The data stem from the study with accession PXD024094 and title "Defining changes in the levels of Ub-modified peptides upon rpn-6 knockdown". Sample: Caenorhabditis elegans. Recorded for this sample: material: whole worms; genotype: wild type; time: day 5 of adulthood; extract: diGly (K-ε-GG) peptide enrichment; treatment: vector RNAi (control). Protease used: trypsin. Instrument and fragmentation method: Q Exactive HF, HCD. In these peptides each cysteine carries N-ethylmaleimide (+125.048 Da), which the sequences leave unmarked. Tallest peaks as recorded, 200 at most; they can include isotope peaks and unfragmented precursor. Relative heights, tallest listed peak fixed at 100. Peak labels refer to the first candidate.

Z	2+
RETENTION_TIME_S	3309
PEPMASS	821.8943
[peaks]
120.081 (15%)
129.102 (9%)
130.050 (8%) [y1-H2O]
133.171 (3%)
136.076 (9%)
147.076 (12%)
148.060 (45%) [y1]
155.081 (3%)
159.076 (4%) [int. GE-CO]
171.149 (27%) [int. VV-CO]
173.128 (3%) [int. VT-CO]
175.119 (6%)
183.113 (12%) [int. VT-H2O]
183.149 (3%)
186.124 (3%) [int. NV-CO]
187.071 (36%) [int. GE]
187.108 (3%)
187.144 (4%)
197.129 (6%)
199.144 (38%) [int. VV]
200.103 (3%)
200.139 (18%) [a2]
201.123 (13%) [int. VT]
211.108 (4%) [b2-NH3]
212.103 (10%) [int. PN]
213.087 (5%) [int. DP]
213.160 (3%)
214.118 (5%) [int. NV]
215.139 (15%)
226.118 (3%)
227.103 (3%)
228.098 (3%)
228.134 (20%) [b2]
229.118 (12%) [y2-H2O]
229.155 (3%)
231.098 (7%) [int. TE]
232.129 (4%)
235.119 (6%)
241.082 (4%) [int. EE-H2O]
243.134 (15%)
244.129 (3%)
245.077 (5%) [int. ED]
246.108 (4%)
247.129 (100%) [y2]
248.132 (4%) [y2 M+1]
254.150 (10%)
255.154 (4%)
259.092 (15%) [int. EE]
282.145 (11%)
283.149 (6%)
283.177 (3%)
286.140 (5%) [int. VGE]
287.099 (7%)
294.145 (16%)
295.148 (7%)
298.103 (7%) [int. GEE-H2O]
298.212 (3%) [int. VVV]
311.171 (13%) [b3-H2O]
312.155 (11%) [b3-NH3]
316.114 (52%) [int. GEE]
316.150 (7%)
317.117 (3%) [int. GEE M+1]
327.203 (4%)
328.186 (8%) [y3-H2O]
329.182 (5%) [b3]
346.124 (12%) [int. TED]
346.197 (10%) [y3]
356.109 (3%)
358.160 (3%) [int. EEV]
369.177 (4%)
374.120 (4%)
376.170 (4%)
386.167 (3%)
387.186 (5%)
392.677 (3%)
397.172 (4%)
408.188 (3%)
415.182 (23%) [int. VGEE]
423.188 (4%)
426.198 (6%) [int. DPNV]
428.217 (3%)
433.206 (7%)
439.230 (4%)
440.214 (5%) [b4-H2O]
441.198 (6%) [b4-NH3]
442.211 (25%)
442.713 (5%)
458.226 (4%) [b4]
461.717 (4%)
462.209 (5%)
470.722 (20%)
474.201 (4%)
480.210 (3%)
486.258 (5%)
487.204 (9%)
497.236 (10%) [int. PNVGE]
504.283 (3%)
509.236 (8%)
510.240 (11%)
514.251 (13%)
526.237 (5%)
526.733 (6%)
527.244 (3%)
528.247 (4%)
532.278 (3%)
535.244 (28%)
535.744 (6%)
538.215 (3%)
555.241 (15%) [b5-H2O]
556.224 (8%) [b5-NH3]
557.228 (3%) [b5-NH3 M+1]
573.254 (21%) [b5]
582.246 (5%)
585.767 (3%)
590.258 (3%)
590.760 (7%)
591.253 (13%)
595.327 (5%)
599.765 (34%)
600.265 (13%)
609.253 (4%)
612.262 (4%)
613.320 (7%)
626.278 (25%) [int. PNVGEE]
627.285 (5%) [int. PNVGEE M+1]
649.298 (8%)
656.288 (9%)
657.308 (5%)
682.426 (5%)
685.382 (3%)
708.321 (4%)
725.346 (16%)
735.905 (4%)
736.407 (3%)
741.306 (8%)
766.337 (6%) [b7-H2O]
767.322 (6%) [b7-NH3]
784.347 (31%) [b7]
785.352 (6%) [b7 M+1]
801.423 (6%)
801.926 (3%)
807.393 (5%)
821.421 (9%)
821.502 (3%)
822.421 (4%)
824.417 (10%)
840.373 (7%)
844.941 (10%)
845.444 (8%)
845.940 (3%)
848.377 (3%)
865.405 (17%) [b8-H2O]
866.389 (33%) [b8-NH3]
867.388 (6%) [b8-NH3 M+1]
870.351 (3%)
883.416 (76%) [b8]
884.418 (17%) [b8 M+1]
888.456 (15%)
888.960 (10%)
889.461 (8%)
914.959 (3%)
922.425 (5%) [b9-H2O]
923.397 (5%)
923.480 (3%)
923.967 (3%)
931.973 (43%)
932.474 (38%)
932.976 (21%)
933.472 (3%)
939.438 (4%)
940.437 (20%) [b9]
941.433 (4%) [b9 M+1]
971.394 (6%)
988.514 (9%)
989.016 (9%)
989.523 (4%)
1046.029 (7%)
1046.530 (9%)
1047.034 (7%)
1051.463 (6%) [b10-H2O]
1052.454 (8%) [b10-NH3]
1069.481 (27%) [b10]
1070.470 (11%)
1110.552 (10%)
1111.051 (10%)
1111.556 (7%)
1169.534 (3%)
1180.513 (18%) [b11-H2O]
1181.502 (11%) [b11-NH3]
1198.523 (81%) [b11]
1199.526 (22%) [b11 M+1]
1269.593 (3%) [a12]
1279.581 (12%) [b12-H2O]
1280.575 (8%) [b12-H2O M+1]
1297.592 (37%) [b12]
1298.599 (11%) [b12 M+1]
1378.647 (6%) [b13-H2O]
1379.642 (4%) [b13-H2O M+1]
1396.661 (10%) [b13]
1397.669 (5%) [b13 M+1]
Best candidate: QVTEDPNVGEEVVVE
Reliability: very high
PTMs: none; Mass error: +0.4 ppm; Share of listed intensity explained: 56%; Bonds covered: 12 of 14; Protein's organism: Caenorhabditis elegans; Specificity: one end was not made by the enzyme; Stretches of unproven order: Q1-V2, P6-N7